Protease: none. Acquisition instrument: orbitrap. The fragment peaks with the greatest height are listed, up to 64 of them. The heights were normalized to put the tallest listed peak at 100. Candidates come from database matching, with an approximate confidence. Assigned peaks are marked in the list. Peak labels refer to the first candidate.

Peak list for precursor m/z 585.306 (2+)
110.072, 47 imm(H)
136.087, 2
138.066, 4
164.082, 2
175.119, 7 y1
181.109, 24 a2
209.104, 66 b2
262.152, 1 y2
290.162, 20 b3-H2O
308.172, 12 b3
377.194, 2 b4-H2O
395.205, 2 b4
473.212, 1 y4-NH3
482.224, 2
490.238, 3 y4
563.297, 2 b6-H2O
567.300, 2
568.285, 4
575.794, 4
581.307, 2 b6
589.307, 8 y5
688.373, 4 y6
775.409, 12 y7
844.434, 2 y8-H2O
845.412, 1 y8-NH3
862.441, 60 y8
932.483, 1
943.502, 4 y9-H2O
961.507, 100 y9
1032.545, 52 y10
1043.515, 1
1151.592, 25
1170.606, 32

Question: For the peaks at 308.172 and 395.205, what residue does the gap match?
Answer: The two peaks differ by 87.033; this matches serine (S), residue mass 87.032.

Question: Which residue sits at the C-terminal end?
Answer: R (arginine).

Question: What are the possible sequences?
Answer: HAVSSVVNNSR
Confidence in the match: 0.99

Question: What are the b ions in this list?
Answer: b2, b3, b4 and b6.

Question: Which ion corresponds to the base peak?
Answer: The annotation at m/z 961.507 is y9, which stands for the last 9 residues (VSSVVNNSR), charge 1+.

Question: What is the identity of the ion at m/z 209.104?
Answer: Assignment for m/z 209.104: b2, i.e. the first 2 residues (HA), charge 1+.

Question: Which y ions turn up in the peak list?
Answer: y1, y2, y4, y5, y6, y7, y8, y9 and y10.